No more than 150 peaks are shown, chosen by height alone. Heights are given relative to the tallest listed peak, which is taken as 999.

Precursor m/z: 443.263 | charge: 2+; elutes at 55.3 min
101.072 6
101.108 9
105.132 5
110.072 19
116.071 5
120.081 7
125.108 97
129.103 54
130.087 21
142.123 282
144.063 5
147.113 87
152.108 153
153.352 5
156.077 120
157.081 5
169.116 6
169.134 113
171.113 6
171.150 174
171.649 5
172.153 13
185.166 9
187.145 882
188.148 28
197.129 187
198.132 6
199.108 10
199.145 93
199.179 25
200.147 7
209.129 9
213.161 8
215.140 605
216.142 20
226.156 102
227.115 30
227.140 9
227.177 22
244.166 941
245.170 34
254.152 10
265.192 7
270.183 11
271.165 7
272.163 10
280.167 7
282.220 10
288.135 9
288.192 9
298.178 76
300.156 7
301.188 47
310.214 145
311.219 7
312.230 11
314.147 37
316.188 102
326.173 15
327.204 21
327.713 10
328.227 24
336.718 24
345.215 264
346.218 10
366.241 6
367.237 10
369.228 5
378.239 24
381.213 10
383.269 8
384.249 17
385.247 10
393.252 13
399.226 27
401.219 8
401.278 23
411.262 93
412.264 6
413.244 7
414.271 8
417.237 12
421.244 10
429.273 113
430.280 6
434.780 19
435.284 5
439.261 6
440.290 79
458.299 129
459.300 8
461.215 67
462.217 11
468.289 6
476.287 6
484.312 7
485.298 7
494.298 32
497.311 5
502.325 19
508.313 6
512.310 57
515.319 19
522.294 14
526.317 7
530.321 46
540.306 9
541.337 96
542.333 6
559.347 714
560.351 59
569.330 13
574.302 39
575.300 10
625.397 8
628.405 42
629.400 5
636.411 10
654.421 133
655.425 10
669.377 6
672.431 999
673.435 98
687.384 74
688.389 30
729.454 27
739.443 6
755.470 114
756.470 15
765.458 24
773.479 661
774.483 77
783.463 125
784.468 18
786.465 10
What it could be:
1. VVLLFSAH, likely
Ions assigned: 110.072: imm(H), 120.081: imm(F), 156.077: y1, 157.081: y1 iso1, 171.150: a2, 172.153: a2 iso1, 199.145: b2, 200.147: b2 iso1, 227.115: y2, 312.230: b3, 314.147: y3, 461.215: y4, 462.217: y4 iso1, 574.302: y5, 575.300: y5 iso1, 669.377: y6-18, 687.384: y6, 688.389: y6 iso1

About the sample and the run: organism=Saccharomyces cerevisiae. Sample details: material: mitochondria; method: Orbitrap Exploris 480, DDA positive mode. Digestion was done with trypsin.